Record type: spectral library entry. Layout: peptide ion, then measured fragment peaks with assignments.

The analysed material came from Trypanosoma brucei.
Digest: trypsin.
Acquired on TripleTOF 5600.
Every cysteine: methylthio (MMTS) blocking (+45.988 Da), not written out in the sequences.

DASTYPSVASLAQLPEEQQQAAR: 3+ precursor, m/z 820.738
159.075:147 = a2
187.070:248 = b2
246.156:194 = y2
256.092:188 = b3-H2O
266.149:125
274.103:162 = b3
317.192:256 = y3
339.129:487
350.134:136
355.197:193 = internal-PSVA
356.145:132 = internal-PEE
357.140:734 = b4-H2O
375.150:172 = b4
392.145:127
445.251:224 = y4
475.183:207
484.201:131 = internal-PEEQ
492.209:137
502.192:399
510.219:188 = a5
520.204:969 = b5-H2O
537.303:204
538.213:607 = b5
555.312:152 = internal-PSVASL
573.310:358 = y5
584.341:151
608.341:154
626.351:246
701.367:531 = y6
736.399:127
754.410:706
785.346:126
803.355:167 = b8-H2O
830.411:780 = y7
849.483:213
867.495:898
874.396:132 = b9-H2O
959.454:474 = y8
961.425:163 = b10-H2O
979.439:158 = b10
1030.559:170
1038.498:162 = y9-H2O
1039.482:314 = y9-NH3
1056.507:9999 = y9
1074.512:193 = b11-H2O
1092.526:137 = b11
1145.552:133 = b12-H2O
1163.557:120 = b12
1163.562:186
1169.588:257
1169.593:1053 = y10
1273.611:141 = b13-H2O
1280.627:130 = y11-NH3
1291.616:503 = b13
1297.650:761 = y11
1368.684:773 = y12
1386.696:177 = b14-H2O
1404.698:391 = b14
1568.802:176 = y14
1639.840:124 = y15
1639.934:204
1904.984:156 = y18-H2O
1922.995:1072 = y18
2086.065:227 = y19
Certainty: 0.99

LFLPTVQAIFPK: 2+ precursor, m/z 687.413
120.081:569 = Imm-F
159.092:170
226.156:138 = y2-H2O
233.165:2500 = a2
244.166:812 = y2
254.149:162
255.135:141
261.160:4585 = b2
280.169:152
313.190:138
329.224:169
333.193:283
374.245:985 = b3
391.234:752 = y3
392.220:186
426.235:330 = internal-PTVQ
466.229:211
483.256:334
484.242:500
487.301:164
497.271:592 = internal-PTVQA
500.795:2644 = y9++
504.321:191 = y4
510.229:161
557.337:1543 = y10++
575.353:390 = y5
582.361:140
589.309:444
610.354:676 = internal-PTVQAI
642.331:176
669.332:912
670.319:1050
675.674:176
680.332:583
681.681:337
703.412:801 = y6
716.362:147
718.354:359
729.427:157
739.408:225
757.425:763
765.387:173
773.386:328
779.406:355
782.418:424
783.406:873
802.480:718 = y7
819.401:668
870.510:245 = b8
896.487:200
903.530:983 = y8
913.508:197
920.448:381
959.455:249
977.466:770
982.574:193 = y9-H2O
1000.582:9999 = y9
1046.486:393
1064.495:630
1113.665:1555 = y10
1147.534:336
1165.552:478
1260.737:143 = y11
1373.817:793 = parent
Certainty: 0.99

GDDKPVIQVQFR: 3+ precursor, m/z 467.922
101.071:444 = Imm-Q
120.081:609 = Imm-F
127.049:354
129.102:506
173.056:397 = b2
175.119:680 = y1
219.150:381
226.119:328
228.134:272 = internal-QV
242.152:451 = internal-IQ
275.159:328 = y4++
276.166:242
288.202:609
305.161:319 = y2-NH3
310.214:254 = internal-PVI
322.187:1405 = y2
339.189:622 = y5++
380.156:282
389.253:293
395.736:263 = y6++
398.168:247 = b4-H2O
403.233:350
416.182:511 = b4
433.219:576 = y3-NH3
440.247:341
450.247:4851 = y3
459.249:708
462.580:256
503.260:244 = internal-QVQF
513.232:298 = b5
545.328:305
549.313:9999 = y4
551.245:464
553.239:263
582.325:581
584.300:300
584.306:330 = a6
594.288:641 = b6-H2O
595.805:765
608.289:328
612.298:8622 = b6
615.858:296
649.367:714
651.312:281
659.359:698
660.347:3801 = y5-NH3
673.853:281
677.374:6230 = y5
681.392:334
688.385:418
689.394:829
697.391:628 = a7
707.377:293 = b7-H2O
725.382:4481 = b7
759.416:244
777.425:475
790.461:395 = y6
835.439:368 = b8-H2O
836.452:612
853.439:2329 = b8
853.445:1034
952.513:391 = b9
986.581:804 = y8
1229.695:912 = y10
Certainty: 0.99

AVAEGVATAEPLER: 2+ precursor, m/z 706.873
143.118:350 = a2
171.114:473 = b2
175.119:152 = y1
201.089:340 = internal-AE
228.136:140 = internal-GVA
242.150:732 = b3
258.110:732 = internal-AEG
286.142:184 = internal-EGV
299.174:145
300.157:197 = internal-VAE
304.166:135 = y2
311.172:173
312.159:154
327.202:135
329.144:211
329.186:507
339.167:242
343.198:230 = a4
353.182:131 = b4-H2O
357.177:597 = internal-VAEG
371.194:543 = b4
383.192:169
398.238:143
400.220:417 = y3-NH3
410.204:219 = b5-H2O
411.225:180 = internal-AEPL
428.216:1072 = b5
438.236:225
456.245:215
482.261:275
497.275:334 = y4-NH3
499.289:1092 = a6
509.272:344 = b6-H2O
511.253:191
514.300:3222 = y4
527.283:1510 = b6
529.262:152
570.326:305 = a7
580.310:127 = b7-H2O
598.317:799 = b7
600.298:155
612.818:227 = y12-H2O++
643.341:1891 = y5
671.369:133 = a8
681.357:343 = b8-H2O
697.867:685 = parent-H2O++
699.370:506 = b8
701.325:176
714.380:2649 = y6
752.394:472 = b9-H2O
770.405:365 = b9
797.411:135 = y7-H2O
815.427:4826 = y7
868.454:456 = y8-H2O
881.437:184 = b10-H2O
886.464:9999 = y8
899.449:716 = b10
985.529:1753 = y9
1024.547:199 = y10-H2O
1042.553:4399 = y10
1153.590:169 = y11-H2O
1171.599:1427 = y11
1242.633:1805 = y12
1412.739:2120 = parent
Certainty: 0.99

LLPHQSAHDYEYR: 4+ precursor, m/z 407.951
110.076:514
120.079:147
129.103:147
154.090:147
162.116:147
171.094:147
175.119:147 = y1
185.165:147
199.181:1468 = a2
215.110:220
227.173:1542 = b2
235.117:807 = internal-PH
242.810:220
249.099:294
254.153:220
276.798:294
318.790:294
319.315:294
320.795:881
325.835:367
330.794:9999
335.815:367
338.177:1175 = y2
339.807:367
348.807:2129
353.825:816
360.315:441
361.805:522
366.788:958
367.098:807
371.820:3974
389.827:422
436.193:115
462.529:367
505.905:1028 = y12+++
533.219:220
575.753:392 = y9-H2O++
576.244:367 = y9-NH3++
581.196:220
584.760:661 = y9++
630.290:994 = y4
659.245:147
686.254:147
702.315:147
710.289:147
715.320:147
745.312:1863 = y5
882.388:367 = y6
953.403:234 = y7
1040.440:441 = y8
1168.505:147 = y9
1305.562:1479 = y10
1402.615:8886 = y11
Certainty: 0.99